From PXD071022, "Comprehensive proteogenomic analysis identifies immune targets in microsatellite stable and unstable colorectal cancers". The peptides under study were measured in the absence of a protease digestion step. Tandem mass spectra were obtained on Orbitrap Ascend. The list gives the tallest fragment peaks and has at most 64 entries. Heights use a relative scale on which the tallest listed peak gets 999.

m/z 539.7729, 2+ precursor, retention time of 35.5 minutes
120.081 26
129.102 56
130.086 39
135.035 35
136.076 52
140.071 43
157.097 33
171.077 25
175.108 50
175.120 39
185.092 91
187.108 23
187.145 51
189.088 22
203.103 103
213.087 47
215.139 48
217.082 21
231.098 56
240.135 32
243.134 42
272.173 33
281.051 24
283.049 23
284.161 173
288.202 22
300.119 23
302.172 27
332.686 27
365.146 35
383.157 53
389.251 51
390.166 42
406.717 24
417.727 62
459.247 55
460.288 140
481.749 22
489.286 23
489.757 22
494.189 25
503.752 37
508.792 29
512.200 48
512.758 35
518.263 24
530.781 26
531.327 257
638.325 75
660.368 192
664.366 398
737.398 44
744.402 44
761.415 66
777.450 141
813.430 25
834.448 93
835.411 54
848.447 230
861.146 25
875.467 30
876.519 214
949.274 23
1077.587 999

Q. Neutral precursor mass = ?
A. In daltons, 1077.531, from (m/z − 1.00728) × 2.

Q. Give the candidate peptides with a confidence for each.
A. ETSTEAATRL, 99%

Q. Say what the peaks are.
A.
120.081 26 ?
129.102 56 ?
130.086 39 ?
135.035 35 ?
136.076 52 ?
140.071 43 ?
157.097 33 ?
171.077 25 ?
175.108 50 ?
175.120 39 ?
185.092 91 ?
187.108 23 ?
187.145 51 ?
189.088 22 ?
203.103 103 a2
213.087 47 b2-H2O
215.139 48 ?
217.082 21 ?
231.098 56 b2
240.135 32 ?
243.134 42 ?
272.173 33 ?
281.051 24 ?
283.049 23 ?
284.161 173 ?
288.202 22 y2
300.119 23 b3-H2O
302.172 27 ?
332.686 27 ?
365.146 35 ?
383.157 53 ?
389.251 51 y3
390.166 42 ?
406.717 24 ?
417.727 62 ?
459.247 55 ?
460.288 140 y4
481.749 22 ?
489.286 23 ?
489.757 22 ?
494.189 25 ?
503.752 37 ?
508.792 29 ?
512.200 48 ?
512.758 35 ?
518.263 24 ?
530.781 26 ?
531.327 257 y5
638.325 75 ?
660.368 192 y6
664.366 398 ?
737.398 44 ?
744.402 44 ?
761.415 66 y7
777.450 141 ?
813.430 25 ?
834.448 93 ?
835.411 54 ?
848.447 230 y8
861.146 25 ?
875.467 30 ?
876.519 214 ?
949.274 23 ?
1077.587 999 ?

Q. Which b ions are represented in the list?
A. b2.

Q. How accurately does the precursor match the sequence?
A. The mass error is +1.0 ppm, as the calculated m/z is 539.7724.